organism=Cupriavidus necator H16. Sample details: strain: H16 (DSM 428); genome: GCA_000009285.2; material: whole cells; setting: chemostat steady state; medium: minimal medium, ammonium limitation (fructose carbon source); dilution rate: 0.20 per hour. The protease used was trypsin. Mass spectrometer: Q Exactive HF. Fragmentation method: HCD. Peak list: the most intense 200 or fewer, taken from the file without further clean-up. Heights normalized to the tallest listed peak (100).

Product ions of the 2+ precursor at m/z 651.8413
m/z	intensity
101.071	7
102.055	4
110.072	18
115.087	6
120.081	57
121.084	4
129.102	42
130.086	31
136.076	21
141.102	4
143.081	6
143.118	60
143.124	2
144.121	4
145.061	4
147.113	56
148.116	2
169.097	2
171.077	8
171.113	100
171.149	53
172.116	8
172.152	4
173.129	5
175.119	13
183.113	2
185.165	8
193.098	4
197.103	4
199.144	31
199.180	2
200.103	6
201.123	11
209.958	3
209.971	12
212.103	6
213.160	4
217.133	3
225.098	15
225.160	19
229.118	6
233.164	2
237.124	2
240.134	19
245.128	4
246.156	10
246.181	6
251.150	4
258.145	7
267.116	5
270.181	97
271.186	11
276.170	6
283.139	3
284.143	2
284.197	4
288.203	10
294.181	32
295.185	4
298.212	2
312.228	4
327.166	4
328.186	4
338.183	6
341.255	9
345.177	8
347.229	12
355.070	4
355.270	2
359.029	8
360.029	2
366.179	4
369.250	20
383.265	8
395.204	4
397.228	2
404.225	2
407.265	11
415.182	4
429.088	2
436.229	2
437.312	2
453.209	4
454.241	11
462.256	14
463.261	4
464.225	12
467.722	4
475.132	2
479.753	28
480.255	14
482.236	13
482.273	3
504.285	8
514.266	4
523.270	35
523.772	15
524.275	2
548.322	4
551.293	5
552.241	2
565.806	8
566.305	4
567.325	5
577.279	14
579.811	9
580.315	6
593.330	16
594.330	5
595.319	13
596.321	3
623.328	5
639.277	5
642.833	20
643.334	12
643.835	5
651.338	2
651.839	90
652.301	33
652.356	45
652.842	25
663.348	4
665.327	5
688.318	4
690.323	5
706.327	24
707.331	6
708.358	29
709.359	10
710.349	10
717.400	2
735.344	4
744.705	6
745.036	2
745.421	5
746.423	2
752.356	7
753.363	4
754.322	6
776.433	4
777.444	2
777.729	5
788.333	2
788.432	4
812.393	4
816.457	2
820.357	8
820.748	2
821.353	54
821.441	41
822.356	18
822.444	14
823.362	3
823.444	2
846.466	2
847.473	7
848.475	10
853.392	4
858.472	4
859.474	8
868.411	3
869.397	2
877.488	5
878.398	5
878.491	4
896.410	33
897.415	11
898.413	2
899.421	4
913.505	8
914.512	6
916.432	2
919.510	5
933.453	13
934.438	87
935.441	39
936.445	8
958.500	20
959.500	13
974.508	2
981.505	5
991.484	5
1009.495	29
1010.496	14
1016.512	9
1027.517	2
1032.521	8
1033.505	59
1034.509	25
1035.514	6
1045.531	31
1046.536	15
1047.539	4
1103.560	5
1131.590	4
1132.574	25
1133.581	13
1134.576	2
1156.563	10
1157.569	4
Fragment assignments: 147.11 -> y1 +K, 294.18 -> y2 +F, 407.27 -> y3 +L, 593.33 -> y5 +GE, 708.36 -> y6 +D, 821.44 -> y7 +L, 958.50 -> y8 +H, 479.75 -> y8++, 1045.53 -> y9 +S, 523.27 -> y9++, 579.81 -> y10++ +I, 623.33 -> y11++ +S, 145.06 -> b2 +GS, 258.15 -> b3 +I, 345.18 -> b4 +S, 482.24 -> b5 +H, 595.32 -> b6 +L, 710.35 -> b7 +D, 896.41 -> b9 +GE, 1009.50 -> b10 +L, 1156.56 -> b11 +F, 129.10 -> y1-H2O, 130.09 -> y1-NH3, 276.17 -> y2-H2O, 1027.52 -> y9-H2O, 514.27 -> y9-H2O++, 240.13 -> b3-H2O, 327.17 -> b4-H2O, 464.23 -> b5-H2O, 878.40 -> b9-H2O, 991.48 -> b10-H2O, 454.24 -> a5, 567.33 -> a6, 868.41 -> a9, 981.51 -> a10, 642.83 -> prec-H2O++, 651.84 -> prec++, 338.18 -> internal-ISH, 366.18 -> internal-HLD, 415.18 -> internal-LDGE, 453.21 -> internal-SHLD, 102.06 -> E immonium, 110.07 -> H immonium, 120.08 -> F immonium, 121.08 -> F immonium iso1, 148.12 -> y1 iso1, 295.19 -> y2 iso1, 480.26 -> y8++ iso1, 523.77 -> y9++ iso1, 524.28 -> y9++ iso2, 580.32 -> y10++ iso1, 594.33 -> y5 iso1, 596.32 -> b6 iso1, 643.33 -> prec-H2O++ iso1, 643.84 -> prec-H2O++ iso2, 709.36 -> y6 iso1, 822.44 -> y7 iso1, 823.44 -> y7 iso2, 897.42 -> b9 iso1, 898.41 -> b9 iso2, 959.50 -> y8 iso1, 1010.50 -> b10 iso1, 1046.54 -> y9 iso1, 1047.54 -> y9 iso2, 1157.57 -> b11 iso1
Rank 1: GSISHLDGELFK - near certain
Formula: C58H91N15O19 | Precursor error: +5.0 ppm | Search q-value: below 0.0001 | Measured neutral mass: 1301.668 Da | Stretches of unproven order: G8-E9